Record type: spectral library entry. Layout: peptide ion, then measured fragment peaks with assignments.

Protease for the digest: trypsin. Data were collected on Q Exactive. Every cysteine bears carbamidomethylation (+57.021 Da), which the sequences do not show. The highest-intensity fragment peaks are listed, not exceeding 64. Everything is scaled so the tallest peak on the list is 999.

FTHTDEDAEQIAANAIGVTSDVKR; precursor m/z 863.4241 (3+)
peak 1359.581 / 12
peak 1303.705 / 24
peak 1301.724 / 58 y13
peak 1287.536 / 35 b11
peak 1284.680 / 13 y13-NH3
peak 1230.685 / 69 y12
peak 1224.657 / 35
peak 1220.579 / 13
peak 1176.449 / 12
peak 1174.469 / 117 b10
peak 1161.638 / 10
peak 1159.653 / 75 y11
peak 1112.541 / 12
peak 1102.566 / 24
peak 1102.039 / 36 y21++
peak 1052.030 / 11
peak 1046.600 / 31
peak 1046.396 / 58 b9
peak 1045.611 / 55 y10
peak 1024.861 / 23
peak 974.566 / 130 y9
peak 935.440 / 29
peak 917.364 / 46 b8
peak 878.427 / 25
peak 865.407 / 57
peak 865.063 / 10
peak 861.481 / 279 y8
peak 859.400 / 24
peak 857.747 / 37 prec-NH3+++
peak 857.421 / 11 prec-H2O+++
peak 846.334 / 18 b7
peak 836.372 / 23
peak 808.354 / 85 b15++ M+1
peak 807.856 / 71 b15++
peak 804.458 / 45 y7
peak 780.710 / 22
peak 715.809 / 13
peak 714.393 / 35
peak 713.888 / 27
peak 705.392 / 79 y6
peak 679.795 / 39 b12++
peak 644.270 / 35 b11++
peak 604.338 / 12 y5
peak 587.737 / 67 b10++
peak 580.324 / 19 y11++
peak 523.703 / 23 b9++
peak 487.780 / 31 y9++
peak 431.241 / 14 y8++
peak 386.181 / 22 b3
peak 322.185 / 25
peak 308.090 / 999
peak 257.123 / 31 internal AAN
peak 249.051 / 29
Confidence in the match: 99%

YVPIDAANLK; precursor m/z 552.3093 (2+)
peak 841.479 / 589 y8
peak 824.456 / 23 y8-NH3
peak 823.471 / 14 y8-H2O
peak 744.426 / 204 y7
peak 695.375 / 56
peak 678.351 / 13
peak 667.380 / 21
peak 631.342 / 535 y6
peak 614.317 / 14 y6-NH3
peak 582.288 / 62 internal PIDAAN
peak 565.263 / 27
peak 516.315 / 103 y5
peak 515.947 / 20
peak 485.236 / 28
peak 468.255 / 27
peak 445.277 / 42 y4
peak 421.243 / 999 y8++
peak 412.236 / 11 y8-H2O++
peak 397.210 / 42 internal PIDA
peak 374.240 / 50 y3
peak 372.151 / 25 internal DAAN
peak 357.216 / 16 y3-NH3
peak 326.171 / 81 internal PID
peak 308.089 / 42
peak 267.064 / 11
peak 263.139 / 167 b2
peak 260.197 / 20 y2
peak 258.109 / 11 internal DAA
peak 235.145 / 746 a2
peak 211.145 / 158 internal PI
peak 190.122 / 11
peak 183.150 / 448 internal PI-CO
peak 147.113 / 55 y1
peak 136.076 / 529 Imm-Y
peak 130.087 / 20 y1-NH3
peak 129.102 / 43 y1-H2O
peak 120.081 / 14
peak 110.072 / 16
peak 86.097 / 67 Imm-L/I
peak 84.081 / 22 Imm-K-NH3
Confidence in the match: 99%